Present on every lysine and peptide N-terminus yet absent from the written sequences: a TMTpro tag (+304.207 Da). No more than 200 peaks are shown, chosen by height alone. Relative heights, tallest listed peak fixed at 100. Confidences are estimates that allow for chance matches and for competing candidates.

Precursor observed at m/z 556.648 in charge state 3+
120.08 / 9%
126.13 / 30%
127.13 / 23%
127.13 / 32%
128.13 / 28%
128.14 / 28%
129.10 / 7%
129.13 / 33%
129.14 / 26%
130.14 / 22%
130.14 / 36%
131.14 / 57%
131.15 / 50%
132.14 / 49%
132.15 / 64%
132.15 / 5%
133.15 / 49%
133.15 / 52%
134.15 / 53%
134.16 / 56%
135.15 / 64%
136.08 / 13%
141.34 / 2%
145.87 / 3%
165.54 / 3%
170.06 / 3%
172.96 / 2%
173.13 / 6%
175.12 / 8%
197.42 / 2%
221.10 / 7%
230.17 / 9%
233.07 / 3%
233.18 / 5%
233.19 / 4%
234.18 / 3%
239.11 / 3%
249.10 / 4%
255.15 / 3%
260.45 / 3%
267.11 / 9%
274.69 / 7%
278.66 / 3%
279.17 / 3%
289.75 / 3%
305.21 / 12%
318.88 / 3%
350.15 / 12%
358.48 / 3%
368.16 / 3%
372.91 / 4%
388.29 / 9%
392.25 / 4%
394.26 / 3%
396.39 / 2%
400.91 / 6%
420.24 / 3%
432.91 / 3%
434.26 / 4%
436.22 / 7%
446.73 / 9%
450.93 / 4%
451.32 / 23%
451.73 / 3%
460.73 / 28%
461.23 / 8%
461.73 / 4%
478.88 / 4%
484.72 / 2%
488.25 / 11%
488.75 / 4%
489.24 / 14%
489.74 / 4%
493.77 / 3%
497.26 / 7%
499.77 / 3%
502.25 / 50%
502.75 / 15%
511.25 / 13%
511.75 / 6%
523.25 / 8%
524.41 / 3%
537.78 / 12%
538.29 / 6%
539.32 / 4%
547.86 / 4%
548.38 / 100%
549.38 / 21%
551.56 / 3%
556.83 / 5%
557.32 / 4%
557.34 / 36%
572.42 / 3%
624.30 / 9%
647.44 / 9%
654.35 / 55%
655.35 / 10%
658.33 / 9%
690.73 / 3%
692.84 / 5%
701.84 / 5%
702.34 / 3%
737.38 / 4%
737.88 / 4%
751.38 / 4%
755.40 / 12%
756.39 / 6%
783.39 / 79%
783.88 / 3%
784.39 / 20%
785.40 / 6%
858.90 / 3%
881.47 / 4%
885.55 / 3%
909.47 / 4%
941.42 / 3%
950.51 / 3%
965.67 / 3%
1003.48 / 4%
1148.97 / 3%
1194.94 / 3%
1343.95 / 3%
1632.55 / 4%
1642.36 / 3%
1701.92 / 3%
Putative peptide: SFDEHTVPK [0.99]
Calculated monoisotopic mass: 1666.9176 Da | Matched intensity: 78% | Bonds covered: 8 of 8
Matched peaks: [(120.08, "immonium F"), (126.13, "tag reporter"), (127.13, "tag reporter"), (127.13, "tag reporter"), (128.13, "tag reporter"), (128.14, "tag reporter"), (129.13, "tag reporter"), (129.14, "tag reporter"), (130.14, "tag reporter"), (130.14, "tag reporter"), (131.14, "tag reporter"), (131.15, "tag reporter"), (132.14, "tag reporter"), (132.15, "tag reporter"), (132.15, "tag reporter"), (133.15, "tag reporter"), (133.15, "tag reporter"), (134.15, "tag reporter"), (134.16, "tag reporter"), (135.15, "tag reporter"), (221.10, "internal HT-H2O"), (239.11, "internal HT"), (249.10, "internal EH-H2O"), (267.11, "internal EH"), (274.69, "y2++"), (305.21, "cleaved tag"), (350.15, "internal EHT-H2O"), (368.16, "internal EHT"), (392.25, "b1"), (451.32, "y1"), (451.73, "b5-H2O++"), (460.73, "b5++"), (461.23, "b5++ 13C"), (461.73, "b5++ 13C2"), (502.25, "b6-H2O++"), (502.75, "b6-H2O++ 13C"), (511.25, "b6++"), (511.75, "b6++ 13C"), (539.32, "b2"), (548.38, "y2"), (549.38, "y2 13C"), (647.44, "y3"), (654.35, "b3"), (655.35, "b3 13C"), (755.40, "a4"), (756.39, "a4 13C"), (783.39, "b4"), (784.39, "b4 13C"), (785.40, "b4 13C2"), (885.55, "y5"), (1003.48, "b6-H2O")]

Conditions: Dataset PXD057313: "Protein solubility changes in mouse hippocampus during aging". Taxon: Mus musculus. The peptides result from digestion with trypsin. Note that the data were acquired on Orbitrap Exploris 480 with HCD fragmentation.